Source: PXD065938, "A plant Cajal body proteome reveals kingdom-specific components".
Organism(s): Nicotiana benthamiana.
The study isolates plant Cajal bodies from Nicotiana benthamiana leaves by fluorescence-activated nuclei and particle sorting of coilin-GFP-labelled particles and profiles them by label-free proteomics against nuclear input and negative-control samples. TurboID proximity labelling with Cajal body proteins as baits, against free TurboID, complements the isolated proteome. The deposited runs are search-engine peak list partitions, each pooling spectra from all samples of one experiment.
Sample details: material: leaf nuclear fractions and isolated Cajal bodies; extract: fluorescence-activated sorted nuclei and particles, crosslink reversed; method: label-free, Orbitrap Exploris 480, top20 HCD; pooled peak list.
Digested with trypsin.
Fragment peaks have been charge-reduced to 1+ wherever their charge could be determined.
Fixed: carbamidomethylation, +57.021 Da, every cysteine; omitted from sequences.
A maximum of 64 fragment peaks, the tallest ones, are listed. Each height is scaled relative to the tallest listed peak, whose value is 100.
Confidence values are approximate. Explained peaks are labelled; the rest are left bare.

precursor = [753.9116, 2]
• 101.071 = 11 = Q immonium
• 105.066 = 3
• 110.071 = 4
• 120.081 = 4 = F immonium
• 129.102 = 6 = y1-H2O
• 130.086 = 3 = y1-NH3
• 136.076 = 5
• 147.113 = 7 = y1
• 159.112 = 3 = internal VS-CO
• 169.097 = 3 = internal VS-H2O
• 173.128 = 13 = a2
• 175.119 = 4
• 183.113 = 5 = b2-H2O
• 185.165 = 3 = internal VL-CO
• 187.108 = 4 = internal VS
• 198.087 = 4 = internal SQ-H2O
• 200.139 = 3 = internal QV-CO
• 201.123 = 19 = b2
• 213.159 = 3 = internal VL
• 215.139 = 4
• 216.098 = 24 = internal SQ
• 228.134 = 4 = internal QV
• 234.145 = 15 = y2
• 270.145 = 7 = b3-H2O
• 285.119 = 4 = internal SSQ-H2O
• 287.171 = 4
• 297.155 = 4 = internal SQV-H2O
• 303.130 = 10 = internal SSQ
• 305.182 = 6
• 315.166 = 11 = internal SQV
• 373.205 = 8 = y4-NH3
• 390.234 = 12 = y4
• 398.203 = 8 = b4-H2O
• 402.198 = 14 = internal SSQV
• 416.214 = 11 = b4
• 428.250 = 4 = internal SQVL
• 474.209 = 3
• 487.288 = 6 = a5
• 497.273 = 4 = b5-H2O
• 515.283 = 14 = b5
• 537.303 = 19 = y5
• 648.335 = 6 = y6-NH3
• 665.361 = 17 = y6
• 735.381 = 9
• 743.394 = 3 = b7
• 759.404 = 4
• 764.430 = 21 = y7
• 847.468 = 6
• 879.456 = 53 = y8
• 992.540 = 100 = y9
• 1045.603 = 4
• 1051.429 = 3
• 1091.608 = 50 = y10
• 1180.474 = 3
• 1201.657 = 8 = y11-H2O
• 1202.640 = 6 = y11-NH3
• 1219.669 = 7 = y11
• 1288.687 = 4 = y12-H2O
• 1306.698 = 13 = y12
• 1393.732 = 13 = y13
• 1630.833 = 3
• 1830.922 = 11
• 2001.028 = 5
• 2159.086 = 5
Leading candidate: ISSQVLDVQFGVSK (confidence 99%)
Formula: C67H111N17O22
Calculated mass: 1505.8090 Da
Error: -0.2 ppm
Cleavages seen: 12 of 13
Measured neutral mass: 1505.809 Da